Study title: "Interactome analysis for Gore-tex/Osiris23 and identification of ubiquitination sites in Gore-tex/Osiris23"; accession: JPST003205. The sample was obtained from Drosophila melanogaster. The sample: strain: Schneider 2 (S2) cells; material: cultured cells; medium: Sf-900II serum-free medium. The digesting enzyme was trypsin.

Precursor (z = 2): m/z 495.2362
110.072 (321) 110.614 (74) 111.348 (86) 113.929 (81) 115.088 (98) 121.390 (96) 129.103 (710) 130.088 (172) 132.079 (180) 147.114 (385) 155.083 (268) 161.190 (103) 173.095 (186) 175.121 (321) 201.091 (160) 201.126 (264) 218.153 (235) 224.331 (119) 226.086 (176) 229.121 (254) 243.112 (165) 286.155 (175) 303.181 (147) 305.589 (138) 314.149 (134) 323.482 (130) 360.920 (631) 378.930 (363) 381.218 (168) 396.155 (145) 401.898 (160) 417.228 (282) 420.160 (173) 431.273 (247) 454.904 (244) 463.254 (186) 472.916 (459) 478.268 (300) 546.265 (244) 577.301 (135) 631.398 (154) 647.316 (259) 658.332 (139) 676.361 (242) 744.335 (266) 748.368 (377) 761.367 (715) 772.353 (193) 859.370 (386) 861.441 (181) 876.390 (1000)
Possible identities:
1. IDNTENQR, 99%
Modified residues: none
Formula: C38H64N14O17
Error: +0.5 ppm
Intensity explained: 34%
Bonds covered: 7 of 7
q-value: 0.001
Source protein: Probable N-acetyltransferase san (san, Q9NHD5)
Residues: 63-70
Residues whose order the peaks leave open: none
Annotated peaks: y7 876.390, y6 761.367, y7-NH3 859.370, y1 175.121, y3 417.228, y6-NH3 744.335, a2 201.126, y5 647.316, b2 229.121, y4 546.265, y2-NH3 286.155, y2 303.181